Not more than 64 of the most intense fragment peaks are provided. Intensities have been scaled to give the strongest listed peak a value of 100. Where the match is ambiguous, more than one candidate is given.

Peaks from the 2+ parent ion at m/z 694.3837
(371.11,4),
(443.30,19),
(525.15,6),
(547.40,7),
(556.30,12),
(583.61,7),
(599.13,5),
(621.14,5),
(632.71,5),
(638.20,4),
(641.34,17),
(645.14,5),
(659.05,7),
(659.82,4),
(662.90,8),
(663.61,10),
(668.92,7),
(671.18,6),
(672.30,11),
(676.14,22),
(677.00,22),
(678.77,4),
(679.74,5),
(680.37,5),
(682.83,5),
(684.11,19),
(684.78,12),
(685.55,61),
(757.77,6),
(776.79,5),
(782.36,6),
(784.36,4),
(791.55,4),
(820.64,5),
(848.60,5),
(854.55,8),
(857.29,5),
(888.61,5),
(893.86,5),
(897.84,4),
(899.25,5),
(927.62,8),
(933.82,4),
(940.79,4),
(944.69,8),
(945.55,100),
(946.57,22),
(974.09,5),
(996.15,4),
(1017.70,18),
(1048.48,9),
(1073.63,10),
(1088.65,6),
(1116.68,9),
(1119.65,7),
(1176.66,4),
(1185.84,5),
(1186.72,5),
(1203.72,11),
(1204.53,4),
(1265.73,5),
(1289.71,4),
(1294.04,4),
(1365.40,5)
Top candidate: LYR(+10)PGSVAYVSR(+10)
Confidence: 99%
Formula: C50[13C]12H98N10[15N]8O17
Monoisotopic mass: 1386.7523 Da
Error: +0.4 ppm
Protein match: ATP-citrate synthase (Acly, Q91V92)
Observed mass: 1386.753 Da
Order not fixed by the main ion series: L1-Y2, S6-A8
Annotation:
  791.55 y7
  848.60 y8
  945.55 y9
  556.30 y10^2+
  443.30 b3
  854.55 b8
  1017.70 b9
  1116.68 b10
  1203.72 b11
  927.62 y9-H2O
  1185.84 b11-H2O
  1186.72 b11-NH3
  1088.65 a10
  685.55 precursor-H2O^2+
  946.57 y9 13C
  1204.53 b11 13C

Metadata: Species of origin: Mus musculus. The sample: strain: MIN6; material: cell lysate; treatment: RNA pull-down; bait: Pax6os1 (heavy) mixed with Slc16a1 3' UTR control (light). Digestion protease: trypsin. The measurements used Orbitrap Fusion as the mass spectrometer and CID for fragmentation. Expect fragment mass errors of up to 0.5 m/z.